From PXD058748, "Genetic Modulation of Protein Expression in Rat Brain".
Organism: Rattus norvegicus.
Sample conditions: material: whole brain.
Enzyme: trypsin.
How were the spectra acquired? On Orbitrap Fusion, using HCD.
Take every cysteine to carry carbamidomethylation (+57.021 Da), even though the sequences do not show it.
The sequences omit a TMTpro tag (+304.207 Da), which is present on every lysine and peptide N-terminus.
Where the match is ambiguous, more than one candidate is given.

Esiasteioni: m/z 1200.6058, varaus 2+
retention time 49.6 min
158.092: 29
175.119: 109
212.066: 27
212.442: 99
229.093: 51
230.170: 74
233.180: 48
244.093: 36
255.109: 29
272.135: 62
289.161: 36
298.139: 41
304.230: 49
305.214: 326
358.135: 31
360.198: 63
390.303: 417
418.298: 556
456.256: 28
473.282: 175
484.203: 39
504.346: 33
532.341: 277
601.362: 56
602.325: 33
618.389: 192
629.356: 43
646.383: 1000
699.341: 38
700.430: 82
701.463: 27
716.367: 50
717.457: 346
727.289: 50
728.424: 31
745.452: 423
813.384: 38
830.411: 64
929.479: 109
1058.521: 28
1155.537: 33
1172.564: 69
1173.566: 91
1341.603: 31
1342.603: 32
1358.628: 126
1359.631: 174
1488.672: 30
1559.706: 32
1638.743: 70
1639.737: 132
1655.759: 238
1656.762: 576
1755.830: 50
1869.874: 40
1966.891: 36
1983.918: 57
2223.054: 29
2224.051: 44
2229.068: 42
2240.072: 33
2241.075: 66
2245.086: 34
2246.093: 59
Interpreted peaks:
* 175.119 = y1
* 289.161 = y2
* 360.198 = y3
* 473.282 = y4
* 602.325 = y5
* 716.367 = y6
* 830.411 = y7
* 929.479 = y8
* 1058.521 = y9
* 1172.564 = y10
* 1358.628 = y12
* 1655.759 = y15
* 418.298 = b1
* 532.341 = b2
* 646.383 = b3
* 745.452 = b4
* 158.092 = y1-NH3
* 272.135 = y2-NH3
* 456.256 = y4-NH3
* 699.341 = y6-NH3
* 813.384 = y7-NH3
* 1155.537 = y10-NH3
* 1341.603 = y12-NH3
* 1638.743 = y15-NH3
* 629.356 = b3-NH3
* 728.424 = b4-NH3
* 390.303 = a1
* 504.346 = a2
* 618.389 = a3
* 717.457 = a4
* 229.093 = int(NN)
* 244.093 = int(EN)
* 298.139 = int(PAE)
* 358.135 = int(NNE)
* 484.203 = int(PAEGE)
* 305.214 = intact tag
* 1173.566 = y10 isotope
* 1342.603 = y12-NH3 isotope
* 1359.631 = y12 isotope
* 1639.737 = y15-NH3 isotope
Interpretation: INNVPAEGENEVNNELANR (prob. 0.99)
Mods: only the fixed ones
Formula: C93[13C]7H163N29[15N]2O37
Mass error: -1.3 ppm
Backbone bonds with an ion: 15 of 18
From protein: Fam49b protein (Cyrib, B2GUZ9)
Protein's organism: Rattus norvegicus